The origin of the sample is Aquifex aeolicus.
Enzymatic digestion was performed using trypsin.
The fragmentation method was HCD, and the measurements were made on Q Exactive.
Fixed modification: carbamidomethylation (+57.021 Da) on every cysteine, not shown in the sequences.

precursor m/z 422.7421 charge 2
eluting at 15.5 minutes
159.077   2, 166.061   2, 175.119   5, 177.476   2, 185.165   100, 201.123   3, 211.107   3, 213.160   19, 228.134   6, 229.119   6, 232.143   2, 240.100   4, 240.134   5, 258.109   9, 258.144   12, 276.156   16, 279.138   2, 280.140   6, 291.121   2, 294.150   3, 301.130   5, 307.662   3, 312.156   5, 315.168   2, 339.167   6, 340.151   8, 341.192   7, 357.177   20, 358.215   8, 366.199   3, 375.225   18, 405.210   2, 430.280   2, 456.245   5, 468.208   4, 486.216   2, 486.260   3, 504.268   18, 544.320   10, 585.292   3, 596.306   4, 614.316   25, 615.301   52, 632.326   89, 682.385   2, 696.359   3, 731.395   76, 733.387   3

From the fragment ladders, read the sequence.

The neutral mass of the precursor (m/z 422.7421, 2+) is 843.470 Da.

y series read C-terminus first; origin at water plus a proton (19.018):
y2 276.156: +257.138 = a gap, perhaps E + K, or R + T
y3 375.225: +99.069 = V
y4 504.268: +129.043 = E
y5 632.326: +128.058 = Q
y6 731.395: +99.069 = V
The gap from the last y ion to the whole peptide (MH+) is 113.08, which corresponds to L/I

These singly charged ions give only part of the sequence: LVQEV[gap 257.138]. Mass does not tell L from I, so L stands for either.

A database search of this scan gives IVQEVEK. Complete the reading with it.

- EK: calculated 257.138, observed 257.138
Its calculated mass is 843.470 Da, and the precursor gives 843.470.

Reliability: firm
Peak identities: 185.165 (a2); 201.123 (EV-CO internal); 211.107 (EV-H2O internal); 213.160 (b2); 228.134 (VQ internal); 229.119 (EV internal); 240.100 (QE-H2O internal); 258.109 (QE internal); 258.144 (y2-H2O); 276.156 (y2); 307.662 (y5-H2O++); 339.167 (VQE-H2O internal); 357.177 (VQE internal); 366.199 (y6++); 375.225 (y3); 456.245 (VQEV internal); 486.260 (y4-H2O); 504.268 (y4); 614.316 (y5-H2O); 615.301 (y5-NH3); 632.326 (y5); 731.395 (y6)